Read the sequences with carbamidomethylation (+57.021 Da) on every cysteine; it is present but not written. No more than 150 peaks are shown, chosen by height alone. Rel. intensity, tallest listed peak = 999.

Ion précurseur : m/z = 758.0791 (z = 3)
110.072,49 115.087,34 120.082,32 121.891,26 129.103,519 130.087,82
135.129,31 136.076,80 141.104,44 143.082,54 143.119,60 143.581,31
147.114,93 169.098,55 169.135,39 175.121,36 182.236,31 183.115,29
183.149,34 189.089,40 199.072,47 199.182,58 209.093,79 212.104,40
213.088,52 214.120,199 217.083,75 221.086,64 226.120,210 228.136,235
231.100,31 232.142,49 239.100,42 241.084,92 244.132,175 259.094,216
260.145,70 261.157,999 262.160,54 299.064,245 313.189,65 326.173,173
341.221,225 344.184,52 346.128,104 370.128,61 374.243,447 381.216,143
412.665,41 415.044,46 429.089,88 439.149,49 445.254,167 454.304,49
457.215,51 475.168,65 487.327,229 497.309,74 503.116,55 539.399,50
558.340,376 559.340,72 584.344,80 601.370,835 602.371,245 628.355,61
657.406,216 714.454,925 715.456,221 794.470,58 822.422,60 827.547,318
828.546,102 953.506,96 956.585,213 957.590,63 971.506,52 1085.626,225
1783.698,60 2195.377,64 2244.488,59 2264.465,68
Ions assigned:
y1+ +K	147.114
y2+ +N	261.157
y3+ +I	374.243
y4+ +L	487.327
y5+ +N	601.370
y6+ +L	714.454
y7+ +L	827.547
y8+ +E	956.585
y9+ +E	1085.626
b2+ +ET	231.100
b3+ +I	344.184
y1-H2O+	129.103
y1-NH3+	130.087
y2-NH3+	244.132
y5-NH3+	584.344
b2-H2O+	213.088
b3-H2O+	326.173
b4-H2O+	457.215
PA-CO internal	141.104
PA internal	169.098
SE-CO internal	189.089
SE-H2O internal	199.072
SE internal	217.083
LN internal	228.136
EE-H2O internal	241.084
EE internal	259.094
MK internal	260.145
LLN internal	341.221
SEE internal	346.128
LLNL internal	454.304
SEEE internal	475.168
y2+ 13C	262.160
y5+ 13C	602.371
y6+ 13C	715.456
y7+ 13C	828.546
y8+ 13C	957.590
Leading candidate: ETIMKPASISEEELLNLINK
Chance of being right: 0.99
PTMs: none
Elemental formula: C99H170N24O34S
Explained intensity: 67%
Species: Homo sapiens
Measured neutral mass: 2271.215 Da

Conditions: This one is from Homo sapiens. Fragmentation technique: HCD.